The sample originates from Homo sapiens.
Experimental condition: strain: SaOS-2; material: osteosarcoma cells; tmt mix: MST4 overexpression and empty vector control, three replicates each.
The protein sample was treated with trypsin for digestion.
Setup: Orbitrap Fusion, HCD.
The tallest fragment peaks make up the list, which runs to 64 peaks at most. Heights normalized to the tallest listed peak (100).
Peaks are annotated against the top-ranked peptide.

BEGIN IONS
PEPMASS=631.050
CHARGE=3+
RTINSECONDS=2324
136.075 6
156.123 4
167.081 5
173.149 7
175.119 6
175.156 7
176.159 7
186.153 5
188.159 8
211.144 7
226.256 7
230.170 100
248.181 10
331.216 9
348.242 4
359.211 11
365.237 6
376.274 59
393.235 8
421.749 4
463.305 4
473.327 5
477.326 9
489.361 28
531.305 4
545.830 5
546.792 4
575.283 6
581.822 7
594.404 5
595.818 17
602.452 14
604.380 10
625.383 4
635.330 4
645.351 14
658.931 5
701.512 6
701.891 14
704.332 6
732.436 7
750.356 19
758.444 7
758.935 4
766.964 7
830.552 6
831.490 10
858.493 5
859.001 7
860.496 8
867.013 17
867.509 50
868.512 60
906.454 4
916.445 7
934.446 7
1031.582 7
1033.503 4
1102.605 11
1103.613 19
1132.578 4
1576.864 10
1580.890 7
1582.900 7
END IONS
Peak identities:
230.170: tag ion
376.274: y_1
489.361: y_2
595.818: b_6++
645.351: b_7++
602.452: y_3
701.891: b_8++
359.211: b_1
331.216: a_1
766.964: y_9++
758.444: b_9++
701.512: y_4
575.283: b_3
830.552: y_5
704.332: b_4
658.931: y_7++
594.404: y_6++
625.383: precursor-NH3+++
531.305: b_5++
Likeliest peptide: [TMT6plex]-ESEEK[TMT6plex]EVLLK[TMT6plex] 0.99
PTMs: a TMT 6/10/11-plex tag on the N-terminus, a TMT 6/10/11-plex tag on K5 and a TMT 6/10/11-plex tag on K10; Formula: C76[13C]12H150N15[15N]3O26; Matched intensity: 43%; Cleavages seen: 8 of 9; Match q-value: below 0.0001; Protein: Serine/threonine-protein phosphatase 4 regulatory subunit 3A (PPP4R3A, Q6IN85); Neutral mass: 1890.128 Da